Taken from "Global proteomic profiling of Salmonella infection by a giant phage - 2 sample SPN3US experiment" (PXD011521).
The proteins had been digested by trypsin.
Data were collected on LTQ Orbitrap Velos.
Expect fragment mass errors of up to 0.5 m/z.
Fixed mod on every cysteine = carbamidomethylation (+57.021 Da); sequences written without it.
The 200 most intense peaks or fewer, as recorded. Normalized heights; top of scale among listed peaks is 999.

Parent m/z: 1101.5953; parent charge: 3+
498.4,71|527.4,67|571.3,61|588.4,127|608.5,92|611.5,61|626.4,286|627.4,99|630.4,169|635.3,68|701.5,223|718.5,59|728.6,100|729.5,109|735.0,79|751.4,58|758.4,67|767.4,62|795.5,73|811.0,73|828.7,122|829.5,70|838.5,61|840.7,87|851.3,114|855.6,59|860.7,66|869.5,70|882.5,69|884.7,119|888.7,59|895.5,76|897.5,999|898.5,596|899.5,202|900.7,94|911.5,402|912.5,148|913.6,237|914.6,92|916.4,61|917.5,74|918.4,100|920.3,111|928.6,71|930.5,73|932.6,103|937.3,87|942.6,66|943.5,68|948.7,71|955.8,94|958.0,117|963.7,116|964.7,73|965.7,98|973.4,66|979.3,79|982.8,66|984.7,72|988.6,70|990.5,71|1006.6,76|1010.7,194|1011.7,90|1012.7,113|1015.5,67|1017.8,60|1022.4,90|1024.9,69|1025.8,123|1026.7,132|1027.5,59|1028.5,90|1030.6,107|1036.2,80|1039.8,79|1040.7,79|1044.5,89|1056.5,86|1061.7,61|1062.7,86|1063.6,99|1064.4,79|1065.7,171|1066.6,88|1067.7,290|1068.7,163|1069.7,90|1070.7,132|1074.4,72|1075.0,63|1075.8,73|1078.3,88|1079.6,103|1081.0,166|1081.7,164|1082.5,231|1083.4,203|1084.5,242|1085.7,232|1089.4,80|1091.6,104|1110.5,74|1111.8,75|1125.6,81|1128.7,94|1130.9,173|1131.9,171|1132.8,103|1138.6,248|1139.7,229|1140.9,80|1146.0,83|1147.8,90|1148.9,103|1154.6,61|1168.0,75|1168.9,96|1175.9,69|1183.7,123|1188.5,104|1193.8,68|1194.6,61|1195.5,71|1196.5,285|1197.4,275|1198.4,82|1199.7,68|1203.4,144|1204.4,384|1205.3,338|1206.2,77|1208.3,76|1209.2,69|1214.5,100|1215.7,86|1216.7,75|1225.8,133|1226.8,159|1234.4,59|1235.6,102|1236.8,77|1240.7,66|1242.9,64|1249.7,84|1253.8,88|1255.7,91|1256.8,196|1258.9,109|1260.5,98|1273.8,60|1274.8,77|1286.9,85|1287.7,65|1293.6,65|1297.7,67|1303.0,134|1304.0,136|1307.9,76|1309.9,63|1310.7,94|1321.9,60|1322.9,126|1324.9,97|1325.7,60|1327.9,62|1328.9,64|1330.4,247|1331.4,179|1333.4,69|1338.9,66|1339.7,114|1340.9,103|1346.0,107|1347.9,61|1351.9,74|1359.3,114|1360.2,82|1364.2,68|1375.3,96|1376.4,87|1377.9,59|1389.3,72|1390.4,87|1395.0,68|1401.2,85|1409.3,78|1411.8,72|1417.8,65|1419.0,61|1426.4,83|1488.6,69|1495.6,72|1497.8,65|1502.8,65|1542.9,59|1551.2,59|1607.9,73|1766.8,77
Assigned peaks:
- y9, 897.5
- y9 isotope, 898.5
- y11, 1067.7
- b7, 626.4
- y7, 701.5
- y10, 1010.7
- b11, 1065.7
- y11 isotope, 1068.7
- y25²⁺, 1226.8
- y6, 588.4
- b14, 1322.9
- b21²⁺ or y21-H2O²⁺, 1025.8
- y27²⁺, 1339.7
- b7 isotope, 627.4
- y10 isotope, 1011.7
- b11 isotope, 1066.6
- y13, 1253.8
- b17, 1607.9
- b6, 527.4
- y6-NH3, 571.3
Likeliest peptide: IVTGVGVPQITAVSDAVEALEGT(+27.99)GIPVIADGGIR (outside chance, 20%); alternatively IVTGVGVPQITAVS(+27.99)DAVEALEGTGIPVIADGGIR (outside chance, 15%)
Same sequence; the site is what is uncertain.
Neutral mass: 3301.764 Da